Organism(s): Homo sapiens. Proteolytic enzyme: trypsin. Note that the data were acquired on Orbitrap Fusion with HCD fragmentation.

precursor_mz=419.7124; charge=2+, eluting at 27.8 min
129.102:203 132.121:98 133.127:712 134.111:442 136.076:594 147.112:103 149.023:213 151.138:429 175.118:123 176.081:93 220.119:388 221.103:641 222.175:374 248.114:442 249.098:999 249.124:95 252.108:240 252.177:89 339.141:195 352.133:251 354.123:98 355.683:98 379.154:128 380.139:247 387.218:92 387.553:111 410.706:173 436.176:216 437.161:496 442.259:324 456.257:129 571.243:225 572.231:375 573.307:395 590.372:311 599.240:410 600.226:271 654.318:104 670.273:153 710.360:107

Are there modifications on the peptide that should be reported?
Yes. Modification entry: a SILAC label on K7.

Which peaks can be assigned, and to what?
151.14 = y1 +K[Label:2H(4)]; 222.18 = y2 +A; 442.26 = y4 +GY; 710.36 = y6 +HM; 355.68 = y6(2+); 133.13 = y1-18; 134.11 = y1-17; 248.11 = b2-18; 249.10 = b2-17; 379.15 = b3-18; 380.14 = b3-17; 436.18 = b4-18; 437.16 = b4-17; 599.24 = b5-18; 600.23 = b5-17; 670.27 = b6-18; 410.71 = parent-18(2+); 352.13 = internal MGY; 136.08 = immonium Y

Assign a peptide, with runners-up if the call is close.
{"QHMGYAK[Label:2H(4)]": 0.99}